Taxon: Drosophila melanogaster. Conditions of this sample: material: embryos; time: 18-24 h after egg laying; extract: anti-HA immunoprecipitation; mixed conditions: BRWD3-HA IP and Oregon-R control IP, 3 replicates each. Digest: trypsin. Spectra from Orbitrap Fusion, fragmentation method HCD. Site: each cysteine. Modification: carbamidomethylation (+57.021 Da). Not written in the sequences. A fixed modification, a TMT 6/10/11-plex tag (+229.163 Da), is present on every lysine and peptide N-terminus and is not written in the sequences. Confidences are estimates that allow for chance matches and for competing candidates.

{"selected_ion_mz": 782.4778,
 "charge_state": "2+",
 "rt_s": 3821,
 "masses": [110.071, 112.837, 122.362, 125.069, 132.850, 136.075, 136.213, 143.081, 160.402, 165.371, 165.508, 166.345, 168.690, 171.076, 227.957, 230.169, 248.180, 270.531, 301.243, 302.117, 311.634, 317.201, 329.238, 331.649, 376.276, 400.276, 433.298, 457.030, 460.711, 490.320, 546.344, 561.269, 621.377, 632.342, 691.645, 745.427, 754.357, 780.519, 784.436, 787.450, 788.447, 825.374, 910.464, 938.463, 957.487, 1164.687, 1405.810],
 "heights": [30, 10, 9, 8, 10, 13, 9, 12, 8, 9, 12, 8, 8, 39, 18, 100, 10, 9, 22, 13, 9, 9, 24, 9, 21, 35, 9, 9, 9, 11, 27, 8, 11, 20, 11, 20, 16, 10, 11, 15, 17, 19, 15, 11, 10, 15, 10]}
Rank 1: VAPIAVYTSGK - secure
Mods: only the fixed ones
Bonds covered: 6 of 10
Source protein: DNA replication licensing factor Mcm5 (Mcm5, Q9VGW6)
Position in protein: 394-404
Species: Drosophila melanogaster
Measured neutral mass: 1562.941 Da
Order not shown by the fragments: P3-V6, T8-S9
What each peak is: 230.169 is intact tag; 400.276 is b2; 329.238 is b1; 301.243 is a1; 376.276 is y1; 1164.687 is y9; 136.075 is imm. Y; 784.436 is y5; 621.377 is y4; 780.519 is b6; 433.298 is y2